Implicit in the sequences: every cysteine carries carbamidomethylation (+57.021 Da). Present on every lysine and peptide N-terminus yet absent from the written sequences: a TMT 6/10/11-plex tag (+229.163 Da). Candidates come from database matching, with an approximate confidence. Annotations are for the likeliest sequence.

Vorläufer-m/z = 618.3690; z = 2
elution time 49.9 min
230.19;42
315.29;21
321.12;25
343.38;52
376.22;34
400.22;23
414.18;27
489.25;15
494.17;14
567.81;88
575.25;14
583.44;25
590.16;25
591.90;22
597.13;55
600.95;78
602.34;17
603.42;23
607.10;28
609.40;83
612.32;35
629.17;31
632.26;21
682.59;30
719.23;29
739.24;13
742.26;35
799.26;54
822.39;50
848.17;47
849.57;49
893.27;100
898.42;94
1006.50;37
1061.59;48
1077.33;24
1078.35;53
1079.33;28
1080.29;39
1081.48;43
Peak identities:
y8: 893.27
b7: 898.42
precursor-H2O(2+): 609.40
b6: 799.26
y7: 822.39
b5: 742.26
b4: 629.17
y5: 607.10
b2: 414.18
y5-NH3: 590.16
y4: 494.17
Top hit: LASQLGVYR
Certainty: almost certain, 99%
Mods: only the fixed ones
Formula: C53[13C]4H95N14[15N]O15
Explained intensity: 35%
Bond coverage: 6 of 8
Protein match: Breakpoint cluster region protein (Bcr, Q6PAJ1)
Observed mass: 1234.723 Da
Residues the ladder does not order: S3-Q4, Y8-R9

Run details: Sample: Mus musculus. For digestion, trypsin was used. Fragmentation by CID. Expect fragment mass errors of up to 0.5 m/z.